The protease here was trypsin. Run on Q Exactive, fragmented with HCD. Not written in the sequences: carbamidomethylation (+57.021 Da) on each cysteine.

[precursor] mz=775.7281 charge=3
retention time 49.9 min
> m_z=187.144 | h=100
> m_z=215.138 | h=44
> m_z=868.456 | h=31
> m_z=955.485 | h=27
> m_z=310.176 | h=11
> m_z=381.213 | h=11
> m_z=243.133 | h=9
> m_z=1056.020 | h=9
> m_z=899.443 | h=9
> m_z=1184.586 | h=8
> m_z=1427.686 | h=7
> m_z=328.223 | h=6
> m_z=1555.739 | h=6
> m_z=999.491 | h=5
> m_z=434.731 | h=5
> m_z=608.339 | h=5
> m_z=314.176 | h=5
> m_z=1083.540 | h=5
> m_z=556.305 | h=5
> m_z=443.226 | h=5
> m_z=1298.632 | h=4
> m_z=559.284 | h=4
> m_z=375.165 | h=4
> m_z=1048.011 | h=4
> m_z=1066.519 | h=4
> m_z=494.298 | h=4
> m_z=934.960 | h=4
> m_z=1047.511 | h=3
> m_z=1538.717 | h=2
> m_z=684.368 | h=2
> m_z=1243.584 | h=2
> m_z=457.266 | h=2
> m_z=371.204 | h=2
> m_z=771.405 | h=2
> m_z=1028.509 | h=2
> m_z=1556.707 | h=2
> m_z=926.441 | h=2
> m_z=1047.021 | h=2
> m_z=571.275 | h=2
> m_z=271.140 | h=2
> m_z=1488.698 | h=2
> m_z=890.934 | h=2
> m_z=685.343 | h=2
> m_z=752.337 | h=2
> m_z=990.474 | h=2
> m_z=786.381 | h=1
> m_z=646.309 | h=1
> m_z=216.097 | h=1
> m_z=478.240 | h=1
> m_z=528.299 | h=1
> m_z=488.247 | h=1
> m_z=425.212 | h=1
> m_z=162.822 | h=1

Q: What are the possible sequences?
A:
- TILEAK[GG]QENTQSPYNLAYK - 99%

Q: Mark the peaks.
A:
ion	m/z
y2 +YK	310.176
y3 +A	381.213
y4 +L	494.298
y5 +N	608.339
y6 +Y	771.405
y7 +P	868.456
y7²⁺	434.731
y8 +S	955.485
y8²⁺	478.240
y9 +Q	1083.540
y10 +T	1184.586
y11 +N	1298.632
y12 +E	1427.686
y13 +Q	1555.739
y14²⁺ +K[GG]	899.443
y15²⁺ +A	934.960
y16²⁺ +E	999.491
y17²⁺ +L	1056.020
b2 +TI	215.138
b3 +L	328.223
b4 +E	457.266
b5 +A	528.299
y9-NH3	1066.519
y13-NH3	1538.717
y14-NH3²⁺	890.934
y15-NH3²⁺	926.441
y16-H2O²⁺	990.474
y17-H2O²⁺	1047.021
y17-NH3²⁺	1047.511
a2	187.144
internal NT	216.097
internal LE	243.133
internal K[GG]Q	371.204
internal PYN	375.165
internal EAK[GG]-H2O	425.212
internal EAK[GG]	443.226
internal PYNL	488.247
internal LEAK[GG]	556.305
internal PYNLA	559.284
y17-NH3²⁺ M+1	1048.011

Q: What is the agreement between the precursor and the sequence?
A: Theoretical m/z = 775.7289, thus error = -1.0 ppm.